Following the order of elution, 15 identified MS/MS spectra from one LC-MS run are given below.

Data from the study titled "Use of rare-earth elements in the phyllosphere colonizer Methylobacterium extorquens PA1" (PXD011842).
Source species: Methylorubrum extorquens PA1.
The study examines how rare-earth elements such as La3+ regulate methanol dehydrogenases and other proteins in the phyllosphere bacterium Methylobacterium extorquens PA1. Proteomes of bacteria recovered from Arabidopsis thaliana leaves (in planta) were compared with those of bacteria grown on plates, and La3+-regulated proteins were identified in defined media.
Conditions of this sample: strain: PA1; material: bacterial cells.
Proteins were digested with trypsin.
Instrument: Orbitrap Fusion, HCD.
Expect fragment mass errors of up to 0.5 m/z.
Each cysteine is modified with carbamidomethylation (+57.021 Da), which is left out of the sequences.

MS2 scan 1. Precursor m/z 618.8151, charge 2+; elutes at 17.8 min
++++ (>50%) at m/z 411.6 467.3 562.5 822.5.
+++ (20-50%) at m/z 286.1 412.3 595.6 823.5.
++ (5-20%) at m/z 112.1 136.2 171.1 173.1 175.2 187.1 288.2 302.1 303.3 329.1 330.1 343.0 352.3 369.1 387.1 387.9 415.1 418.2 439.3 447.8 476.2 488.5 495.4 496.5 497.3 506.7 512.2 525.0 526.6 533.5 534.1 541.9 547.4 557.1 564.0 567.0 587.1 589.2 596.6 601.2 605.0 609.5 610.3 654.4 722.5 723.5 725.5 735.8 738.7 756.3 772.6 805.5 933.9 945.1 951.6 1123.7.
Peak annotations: [(175.2, "y1 +R"), (439.3, "y3 +YT"), (654.4, "y5 +SK"), (725.5, "y6 +A"), (822.5, "y7 +P"), (411.6, "y7^2"), (951.6, "y8 +E"), (476.2, "y8^2"), (1123.7, "y10 +GD"), (562.5, "y10^2"), (171.1, "b2 +IG"), (286.1, "b3 +D"), (415.1, "b4 +E"), (512.2, "b5 +P"), (805.5, "y7-NH3"), (467.3, "y8-H2O^2"), (525.0, "y9-H2O^2"), (387.1, "a4"), (136.2, "immonium Y"), (823.5, "y7 iso1")]
ID: IGDEPASKYTR (99%)

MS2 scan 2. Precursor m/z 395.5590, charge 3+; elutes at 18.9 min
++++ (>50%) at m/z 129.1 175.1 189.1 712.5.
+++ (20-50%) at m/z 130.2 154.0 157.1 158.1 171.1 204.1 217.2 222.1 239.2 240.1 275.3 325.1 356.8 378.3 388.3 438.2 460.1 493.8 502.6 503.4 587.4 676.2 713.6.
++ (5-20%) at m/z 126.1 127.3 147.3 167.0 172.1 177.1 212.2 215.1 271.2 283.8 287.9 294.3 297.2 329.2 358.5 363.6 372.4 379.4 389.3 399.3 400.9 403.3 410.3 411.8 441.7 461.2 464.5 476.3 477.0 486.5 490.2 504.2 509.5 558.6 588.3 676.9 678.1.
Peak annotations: [(147.3, "y1 +K"), (204.1, "y2 +G"), (275.3, "y3 +A"), (388.3, "y4 +L"), (712.5, "y8"), (356.8, "y8^2"), (217.2, "b2 +SE"), (399.3, "b8^2"), (129.1, "y1-H2O"), (189.1, "a2"), (713.6, "y8 iso1")]
ID: SEQKPGGLLAGK (98%)

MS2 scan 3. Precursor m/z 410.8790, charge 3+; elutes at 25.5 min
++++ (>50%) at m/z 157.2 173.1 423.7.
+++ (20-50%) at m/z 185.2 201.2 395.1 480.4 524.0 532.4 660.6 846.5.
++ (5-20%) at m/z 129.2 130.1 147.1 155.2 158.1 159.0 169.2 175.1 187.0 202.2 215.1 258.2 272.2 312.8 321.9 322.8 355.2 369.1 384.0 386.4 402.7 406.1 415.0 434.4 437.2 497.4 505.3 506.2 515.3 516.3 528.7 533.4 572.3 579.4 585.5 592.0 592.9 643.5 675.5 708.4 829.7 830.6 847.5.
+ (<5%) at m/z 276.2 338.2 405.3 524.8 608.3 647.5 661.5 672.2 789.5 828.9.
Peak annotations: [(175.1, "y1 +R"), (338.2, "y2 +Y"), (532.4, "y4 +HG"), (660.6, "y5 +Q"), (789.5, "y6 +E"), (846.5, "y7 +G"), (423.7, "y7^2"), (480.4, "y8^2 +L"), (524.0, "y9^2 +S"), (185.2, "b2 +AL"), (272.2, "b3 +S"), (528.7, "b10^2"), (386.4, "y6-H2O^2"), (415.0, "y7-H2O^2"), (157.2, "a2 or y1-H2O"), (395.1, "y3 or y6^2"), (533.4, "y4 iso1"), (661.5, "y5 iso1"), (847.5, "y7 iso1")]
ID: ALSLGEQHGYR (99%)

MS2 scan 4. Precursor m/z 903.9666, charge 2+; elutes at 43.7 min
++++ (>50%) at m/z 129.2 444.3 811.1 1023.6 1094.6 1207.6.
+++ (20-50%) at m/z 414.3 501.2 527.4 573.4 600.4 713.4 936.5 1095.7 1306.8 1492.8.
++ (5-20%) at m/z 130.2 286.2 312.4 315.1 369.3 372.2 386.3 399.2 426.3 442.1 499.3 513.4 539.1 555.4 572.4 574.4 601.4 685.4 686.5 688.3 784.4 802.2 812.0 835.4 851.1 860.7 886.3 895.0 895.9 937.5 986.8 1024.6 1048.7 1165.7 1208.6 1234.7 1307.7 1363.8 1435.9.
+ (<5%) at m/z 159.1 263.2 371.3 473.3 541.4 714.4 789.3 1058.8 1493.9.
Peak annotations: [(444.3, "y4"), (573.4, "y5 +E"), (688.3, "y6 +D"), (835.4, "y7 +F"), (936.5, "y8 +T"), (1023.6, "y9 +S"), (1094.6, "y10 +A"), (1207.6, "y11 +I"), (1306.8, "y12 +V"), (1435.9, "y13 +E"), (1492.8, "y14 +G"), (811.1, "y15^2 +K"), (860.7, "y16^2 +V"), (315.1, "b3 +SVK"), (372.2, "b4 +G"), (501.2, "b5 +E"), (600.4, "b6 +V"), (713.4, "b7 +I"), (784.4, "b8 +A"), (1234.7, "b12"), (1363.8, "b13 +E"), (426.3, "y4-H2O"), (555.4, "y5-H2O"), (159.1, "a2"), (473.3, "a5"), (572.4, "a6"), (685.4, "a7"), (895.0, "precursor-H2O^2"), (574.4, "y5 iso1"), (601.4, "b6 iso1"), (714.4, "b7 iso1"), (937.5, "y8 iso1"), (1024.6, "y9 iso1"), (1095.7, "y10 iso1"), (1208.6, "y11 iso1"), (1307.7, "y12 iso1"), (1493.9, "y14 iso1")]
ID: SVKGEVIASTFDEPATR (99%)

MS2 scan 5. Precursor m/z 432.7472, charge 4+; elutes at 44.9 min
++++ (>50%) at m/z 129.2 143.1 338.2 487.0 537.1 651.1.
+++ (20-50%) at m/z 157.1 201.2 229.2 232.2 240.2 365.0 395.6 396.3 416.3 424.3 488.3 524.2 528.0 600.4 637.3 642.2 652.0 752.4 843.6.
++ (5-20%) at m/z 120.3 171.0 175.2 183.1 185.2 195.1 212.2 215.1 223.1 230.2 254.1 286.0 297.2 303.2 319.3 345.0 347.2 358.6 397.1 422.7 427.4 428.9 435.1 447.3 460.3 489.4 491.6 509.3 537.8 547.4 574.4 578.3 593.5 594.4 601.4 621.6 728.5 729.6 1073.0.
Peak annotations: [(175.2, "y1 +R"), (303.2, "y2 +Q"), (416.3, "y3 +L"), (600.4, "y5 +LA"), (728.5, "y6 +K"), (365.0, "y6^2"), (843.6, "y7 +D"), (422.7, "y7^2"), (537.1, "y9^2 +TK"), (358.6, "y9^3"), (593.5, "y10^2 +L"), (651.1, "y11^2 +D"), (621.6, "b11^2"), (157.1, "y1-H2O"), (240.2, "b2-H2O"), (297.2, "b3-H2O"), (601.4, "y5 iso1"), (729.6, "y6 iso1")]
ID: EQGIDLTKDKLALQR (99%)

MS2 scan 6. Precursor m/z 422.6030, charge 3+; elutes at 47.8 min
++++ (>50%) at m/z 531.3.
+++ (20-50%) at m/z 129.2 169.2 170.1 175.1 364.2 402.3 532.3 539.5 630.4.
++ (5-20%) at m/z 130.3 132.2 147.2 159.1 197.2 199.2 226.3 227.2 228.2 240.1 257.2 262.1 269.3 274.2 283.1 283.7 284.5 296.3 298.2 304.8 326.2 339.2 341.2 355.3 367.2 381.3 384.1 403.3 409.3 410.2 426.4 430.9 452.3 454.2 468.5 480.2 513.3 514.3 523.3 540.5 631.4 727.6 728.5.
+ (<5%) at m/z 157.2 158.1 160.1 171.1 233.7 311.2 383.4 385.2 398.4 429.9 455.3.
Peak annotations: [(175.1, "y1 +R"), (274.2, "y2 +V"), (402.3, "y3 +Q"), (531.3, "y4 +E"), (630.4, "y5 +V"), (364.2, "y6^2 +P"), (355.3, "b3 +LKL"), (539.5, "b5 +LA"), (157.2, "y1-H2O"), (158.1, "y1-NH3"), (513.3, "y4-H2O or y9^2"), (403.3, "y3 iso1"), (532.3, "y4 iso1"), (540.5, "b5 iso1"), (631.4, "y5 iso1")]
ID: LKLLAPVEQVR (99%)

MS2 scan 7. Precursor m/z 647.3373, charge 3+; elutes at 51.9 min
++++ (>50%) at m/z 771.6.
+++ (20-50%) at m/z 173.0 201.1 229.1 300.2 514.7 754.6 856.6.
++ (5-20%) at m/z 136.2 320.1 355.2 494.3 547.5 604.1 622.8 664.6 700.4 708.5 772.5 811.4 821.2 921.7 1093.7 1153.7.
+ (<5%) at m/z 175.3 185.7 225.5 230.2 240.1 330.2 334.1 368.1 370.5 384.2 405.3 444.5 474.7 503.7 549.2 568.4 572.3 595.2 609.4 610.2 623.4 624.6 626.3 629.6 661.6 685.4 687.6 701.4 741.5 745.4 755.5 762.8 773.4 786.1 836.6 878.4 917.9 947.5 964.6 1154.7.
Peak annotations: [(175.3, "y1 +R"), (494.3, "y3 +YR"), (664.6, "y5 +GL"), (836.6, "y7 +GD"), (622.8, "y11^2"), (687.6, "y12^2 +E"), (771.6, "y14^2 +PA"), (514.7, "y14^3"), (821.2, "y15^2 +V"), (856.6, "y16^2 +A"), (229.1, "b2 +DL"), (300.2, "b3 +A"), (201.1, "a2"), (136.2, "immonium Y")]
ID: DLAVPAEHAISGDGLYRR (99%)

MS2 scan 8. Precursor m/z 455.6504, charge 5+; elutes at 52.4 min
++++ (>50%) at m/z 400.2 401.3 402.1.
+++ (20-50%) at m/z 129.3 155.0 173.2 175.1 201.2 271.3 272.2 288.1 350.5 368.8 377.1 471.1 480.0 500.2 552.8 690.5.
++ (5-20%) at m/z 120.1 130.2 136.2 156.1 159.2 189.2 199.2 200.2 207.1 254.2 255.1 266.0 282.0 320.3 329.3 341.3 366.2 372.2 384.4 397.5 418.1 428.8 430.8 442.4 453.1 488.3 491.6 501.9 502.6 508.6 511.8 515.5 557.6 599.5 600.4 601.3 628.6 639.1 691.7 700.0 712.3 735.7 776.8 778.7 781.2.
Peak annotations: [(175.1, "y1 +R"), (288.1, "y2 +I"), (401.3, "y3 +L"), (500.2, "y4 +V"), (136.2, "b2^2 +RN"), (400.2, "b3 +E"), (471.1, "b4 +A"), (372.2, "a3"), (120.1, "immonium F")]
ID: RNEAQTVAEKLDGQSFVLIR (90%)

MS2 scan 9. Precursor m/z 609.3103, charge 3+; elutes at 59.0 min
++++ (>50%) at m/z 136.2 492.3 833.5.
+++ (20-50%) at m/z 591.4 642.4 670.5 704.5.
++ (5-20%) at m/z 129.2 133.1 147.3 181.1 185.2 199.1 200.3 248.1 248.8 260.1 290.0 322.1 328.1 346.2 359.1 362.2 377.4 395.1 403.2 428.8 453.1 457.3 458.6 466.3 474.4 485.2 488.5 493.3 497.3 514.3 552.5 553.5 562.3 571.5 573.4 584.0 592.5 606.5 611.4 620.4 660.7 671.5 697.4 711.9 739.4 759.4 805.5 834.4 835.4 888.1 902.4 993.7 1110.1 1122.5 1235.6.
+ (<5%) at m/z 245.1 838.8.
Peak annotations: [(147.3, "y1 +K"), (248.1, "y2 +T"), (492.3, "y4 +PF"), (591.4, "y5 +V"), (704.5, "y6 +I"), (833.5, "y7 +E"), (514.3, "b4"), (670.5, "b6 +GV"), (1122.5, "b9 +YCE"), (1235.6, "b10 +I"), (474.4, "y4-H2O"), (573.4, "y5-H2O"), (642.4, "a6"), (805.5, "a7"), (993.7, "y8 or b8"), (136.2, "immonium Y"), (493.3, "y4 iso1"), (592.5, "y5 iso1"), (671.5, "b6 iso1"), (834.4, "y7 iso1")]
ID: VREEGVYCEIVPFTK (99%)

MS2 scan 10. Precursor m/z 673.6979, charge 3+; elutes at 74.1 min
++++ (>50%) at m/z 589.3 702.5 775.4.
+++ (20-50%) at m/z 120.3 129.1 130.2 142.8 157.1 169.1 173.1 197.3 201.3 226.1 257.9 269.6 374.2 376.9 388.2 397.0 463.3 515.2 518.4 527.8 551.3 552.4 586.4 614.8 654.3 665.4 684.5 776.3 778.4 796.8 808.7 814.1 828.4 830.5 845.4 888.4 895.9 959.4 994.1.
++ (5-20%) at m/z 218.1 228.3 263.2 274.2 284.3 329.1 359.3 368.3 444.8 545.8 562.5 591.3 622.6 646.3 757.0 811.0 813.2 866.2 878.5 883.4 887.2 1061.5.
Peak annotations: [(388.2, "y3 +LQK"), (589.3, "y5 +SN"), (702.5, "y6 +L"), (830.5, "y7 +Q"), (796.8, "y14^2"), (845.4, "y15^2 +P"), (775.4, "b7"), (888.4, "b8 +L"), (545.8, "b10^2 +TT"), (129.1, "y1-H2O"), (684.5, "y6-H2O"), (586.4, "b11-H2O^2"), (776.3, "b7 iso1")]
ID: ITDPQGYLTTVQLSNLQK (90%)

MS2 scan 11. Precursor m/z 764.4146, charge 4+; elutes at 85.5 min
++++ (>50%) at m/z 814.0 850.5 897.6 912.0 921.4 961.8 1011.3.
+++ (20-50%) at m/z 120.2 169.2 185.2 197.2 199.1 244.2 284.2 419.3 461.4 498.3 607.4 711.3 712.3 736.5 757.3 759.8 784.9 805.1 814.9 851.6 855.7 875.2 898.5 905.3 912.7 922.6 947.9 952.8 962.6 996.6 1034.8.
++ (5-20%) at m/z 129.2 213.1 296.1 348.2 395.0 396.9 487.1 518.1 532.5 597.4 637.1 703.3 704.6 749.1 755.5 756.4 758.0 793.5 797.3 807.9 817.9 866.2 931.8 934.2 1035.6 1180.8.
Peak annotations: [(284.2, "y2 +HK"), (199.1, "y3^2 +L"), (607.4, "y5 +PL"), (736.5, "y6 +E"), (793.5, "y7 +G"), (850.5, "y8 +G"), (921.4, "y9 +A"), (461.4, "y9^2"), (1034.8, "y10 +I"), (518.1, "y10^2"), (814.0, "b15^2"), (912.0, "b17^2 +PV"), (961.8, "b18^2 +V"), (1011.3, "b19^2 +V"), (597.4, "a6"), (851.6, "y8 iso1"), (922.6, "y9 iso1")]
ID: LPVDEALESVRECGAPVVVIAGGEPLLHK (90%)

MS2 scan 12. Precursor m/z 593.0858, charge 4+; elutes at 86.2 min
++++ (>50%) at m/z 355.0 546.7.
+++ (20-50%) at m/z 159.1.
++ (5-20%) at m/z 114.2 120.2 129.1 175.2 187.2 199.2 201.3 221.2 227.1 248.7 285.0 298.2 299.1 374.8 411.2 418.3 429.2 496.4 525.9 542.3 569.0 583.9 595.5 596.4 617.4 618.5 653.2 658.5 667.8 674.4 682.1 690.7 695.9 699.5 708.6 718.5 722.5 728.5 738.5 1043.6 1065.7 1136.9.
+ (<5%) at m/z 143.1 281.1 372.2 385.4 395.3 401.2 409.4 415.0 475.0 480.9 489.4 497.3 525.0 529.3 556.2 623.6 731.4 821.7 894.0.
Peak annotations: [(175.2, "y1 +R"), (496.4, "y4 +HLA"), (248.7, "y4^2"), (595.5, "y5 +V"), (708.6, "y6 +L"), (355.0, "y6^2"), (821.7, "y7 +L"), (1065.7, "y9 +DE"), (1136.9, "y10 +A"), (569.0, "y10^2"), (618.5, "y11^2 +V"), (718.5, "y13^2 +SL"), (894.0, "y16^2 +TLH"), (1043.6, "y19^2 +EGI"), (728.5, "y20^3 +P"), (187.2, "b2 +SV"), (617.4, "b12^2"), (395.3, "b4-H2O"), (159.1, "a2"), (653.2, "b13^2 or y18^3"), (497.3, "y4 iso1")]
ID: SVPEGITLHSLVADELLVHLAR (99%)

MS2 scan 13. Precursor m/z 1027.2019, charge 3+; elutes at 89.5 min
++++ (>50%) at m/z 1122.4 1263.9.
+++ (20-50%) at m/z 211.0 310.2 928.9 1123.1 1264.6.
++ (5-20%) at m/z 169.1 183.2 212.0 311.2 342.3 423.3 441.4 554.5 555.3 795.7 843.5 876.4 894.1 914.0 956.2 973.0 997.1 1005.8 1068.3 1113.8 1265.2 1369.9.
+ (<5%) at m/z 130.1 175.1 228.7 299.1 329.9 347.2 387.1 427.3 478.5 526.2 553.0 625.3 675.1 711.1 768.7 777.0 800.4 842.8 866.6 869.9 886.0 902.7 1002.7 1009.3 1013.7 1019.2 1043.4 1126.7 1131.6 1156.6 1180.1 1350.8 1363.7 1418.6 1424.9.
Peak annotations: [(175.1, "y1 +R"), (347.2, "y3 +GD"), (1122.4, "y21^2"), (1263.9, "y24^2 +PAD"), (1369.9, "y26^2 +LV"), (342.3, "b3 +LMP"), (554.5, "b5 +LV"), (928.9, "b18-H2O^2 or b18-NH3^2")]
ID: LMPLVPADPSVPIRSEGNQALVVFSDGDR (90%)

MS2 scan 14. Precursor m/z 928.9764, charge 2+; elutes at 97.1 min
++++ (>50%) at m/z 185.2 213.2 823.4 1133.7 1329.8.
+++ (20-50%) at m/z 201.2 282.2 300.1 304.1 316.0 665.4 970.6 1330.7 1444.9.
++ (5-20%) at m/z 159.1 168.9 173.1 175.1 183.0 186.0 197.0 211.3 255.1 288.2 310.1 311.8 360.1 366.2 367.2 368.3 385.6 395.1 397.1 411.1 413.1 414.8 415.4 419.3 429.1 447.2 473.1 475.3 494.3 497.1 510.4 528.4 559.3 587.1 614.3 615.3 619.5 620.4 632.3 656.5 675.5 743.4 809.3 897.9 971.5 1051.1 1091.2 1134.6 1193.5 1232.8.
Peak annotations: [(175.1, "y1 +R"), (304.1, "y2 +E"), (419.3, "y3 +D"), (619.5, "y5 +TV"), (823.4, "y7 +GF"), (970.6, "y8 +F"), (1133.7, "y9 +Y"), (1232.8, "y10 +V"), (1329.8, "y11 +P"), (665.4, "y11^2"), (1444.9, "y12 +D"), (213.2, "b2 +IV"), (300.1, "b3 +S"), (528.4, "b5 +LD"), (656.5, "y11-H2O^2"), (282.2, "b3-H2O"), (510.4, "b5-H2O"), (185.2, "a2"), (385.6, "a4"), (971.5, "y8 iso1"), (1134.6, "y9 iso1"), (1330.7, "y11 iso1")]
ID: IVSLDPVYFGFTVDER (99%)

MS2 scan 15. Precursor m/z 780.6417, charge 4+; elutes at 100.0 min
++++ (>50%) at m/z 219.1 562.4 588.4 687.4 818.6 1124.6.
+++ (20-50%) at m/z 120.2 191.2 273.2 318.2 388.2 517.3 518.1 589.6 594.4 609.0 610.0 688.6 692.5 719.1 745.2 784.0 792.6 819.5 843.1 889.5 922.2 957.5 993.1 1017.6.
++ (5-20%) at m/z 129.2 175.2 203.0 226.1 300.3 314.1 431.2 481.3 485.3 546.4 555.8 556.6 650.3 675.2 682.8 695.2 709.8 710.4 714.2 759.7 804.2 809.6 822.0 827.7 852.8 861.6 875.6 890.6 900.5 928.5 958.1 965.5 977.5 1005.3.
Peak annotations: [(175.2, "y1 +R"), (388.2, "y3 +VN"), (517.3, "y4 +E"), (588.4, "y5 +A"), (687.4, "y6 +V"), (818.6, "y7 +M"), (889.5, "y8 +A"), (1017.6, "y10 +GA"), (1124.6, "y22^2"), (219.1, "b2 +AF"), (318.2, "b3 +V"), (300.3, "b3-H2O"), (191.2, "a2"), (120.2, "immonium F"), (589.6, "y5 iso1"), (688.6, "y6 iso1"), (819.5, "y7 iso1"), (890.6, "y8 iso1")]
ID: AFVPPFVNHVFADPAGSFTTGAAMVAEVNR (90%)